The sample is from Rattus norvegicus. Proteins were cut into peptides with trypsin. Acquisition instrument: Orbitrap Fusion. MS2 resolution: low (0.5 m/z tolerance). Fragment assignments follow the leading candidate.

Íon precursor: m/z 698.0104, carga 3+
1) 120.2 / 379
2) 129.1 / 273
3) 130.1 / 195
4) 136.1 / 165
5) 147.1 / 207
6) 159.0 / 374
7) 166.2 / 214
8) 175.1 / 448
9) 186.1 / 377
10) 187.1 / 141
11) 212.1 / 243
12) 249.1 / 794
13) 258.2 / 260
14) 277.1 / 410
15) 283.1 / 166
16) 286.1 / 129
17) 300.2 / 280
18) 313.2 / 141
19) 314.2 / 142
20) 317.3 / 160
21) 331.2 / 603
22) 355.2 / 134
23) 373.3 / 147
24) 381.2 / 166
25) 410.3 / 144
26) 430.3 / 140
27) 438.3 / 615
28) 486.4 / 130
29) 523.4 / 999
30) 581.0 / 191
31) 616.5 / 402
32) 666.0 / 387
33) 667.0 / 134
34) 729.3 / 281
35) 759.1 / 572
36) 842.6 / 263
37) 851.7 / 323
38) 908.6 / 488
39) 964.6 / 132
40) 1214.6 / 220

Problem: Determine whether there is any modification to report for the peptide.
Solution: Negative.

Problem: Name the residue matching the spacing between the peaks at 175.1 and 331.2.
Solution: Here the gap is 156.1, a match for arginine (R) with its residue mass of 156.1.

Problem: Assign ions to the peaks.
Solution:
175.1 y1
331.2 y2
166.2 y2^2+
523.4 y10^2+
581.0 y11^2+
616.5 y12^2+
666.0 y13^2+
759.1 y14^2+
851.7 y16^2+
908.6 y17^2+
277.1 b2
313.2 y2-H2O
314.2 y2-NH3
729.3 y7-NH3
1214.6 y12-NH3
249.1 a2
430.3 y8^2+ or b4-H2O
842.6 y16-H2O^2+ or y8-NH3
120.2 imm. F
159.0 imm. W

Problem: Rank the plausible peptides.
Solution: FENGQWVADSVISGGVDRR
Probability: 99%